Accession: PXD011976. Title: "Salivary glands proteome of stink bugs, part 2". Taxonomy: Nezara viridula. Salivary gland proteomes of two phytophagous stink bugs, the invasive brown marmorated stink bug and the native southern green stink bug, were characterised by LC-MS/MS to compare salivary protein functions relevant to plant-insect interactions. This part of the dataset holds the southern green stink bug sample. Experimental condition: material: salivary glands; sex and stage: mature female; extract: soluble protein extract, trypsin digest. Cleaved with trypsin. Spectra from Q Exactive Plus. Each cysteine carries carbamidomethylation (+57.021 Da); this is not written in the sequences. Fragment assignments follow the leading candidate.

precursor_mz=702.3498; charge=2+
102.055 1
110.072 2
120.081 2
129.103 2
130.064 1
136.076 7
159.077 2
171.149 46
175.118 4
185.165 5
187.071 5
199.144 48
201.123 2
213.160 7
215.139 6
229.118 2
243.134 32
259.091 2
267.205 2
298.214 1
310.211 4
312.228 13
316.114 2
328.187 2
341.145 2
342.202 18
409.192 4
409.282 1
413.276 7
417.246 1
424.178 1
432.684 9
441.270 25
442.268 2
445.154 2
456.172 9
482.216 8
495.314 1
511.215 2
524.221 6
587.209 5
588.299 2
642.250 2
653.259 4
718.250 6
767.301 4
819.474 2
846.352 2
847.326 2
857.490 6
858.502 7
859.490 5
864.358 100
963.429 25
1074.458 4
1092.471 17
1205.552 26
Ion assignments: 409.19 -> y3 +MMK, 524.22 -> y4 +D, 653.26 -> y5 +E, 767.30 -> y6 +N, 864.36 -> y7 +P, 432.68 -> y7^2, 963.43 -> y8 +V, 482.22 -> y8^2, 1092.47 -> y9 +E, 1205.55 -> y10 +L, 199.14 -> b2 +VV, 312.23 -> b3 +L, 441.27 -> b4 +E, 129.10 -> y1-H2O, 846.35 -> y7-H2O, 847.33 -> y7-NH3, 1074.46 -> y9-H2O, 171.15 -> a2, 413.28 -> a4, 185.17 -> VL-CO internal, 201.12 -> EV-CO internal, 213.16 -> VL internal, 215.14 -> LE-CO internal, 229.12 -> EV internal, 243.13 -> LE internal, 341.15 -> PNE internal, 342.20 -> VLE internal, 456.17 -> PNED internal, 587.21 -> PNEDM internal, 718.25 -> PNEDMM internal, 102.06 -> Imm-E
Suggested sequence: VVLEVPNEDMMK - 99%
Modifications: none; Molecular formula: C60H102N14O20S2; Calculated mass: 1402.6836 Da; Protein match: peptidyl-tRNA hydrolase (NEZAVI_LOCUS14604, A0A9P0HR45); Location: 60-71; Protein's organism: Nezara viridula; Precursor neutral mass: 1402.685 Da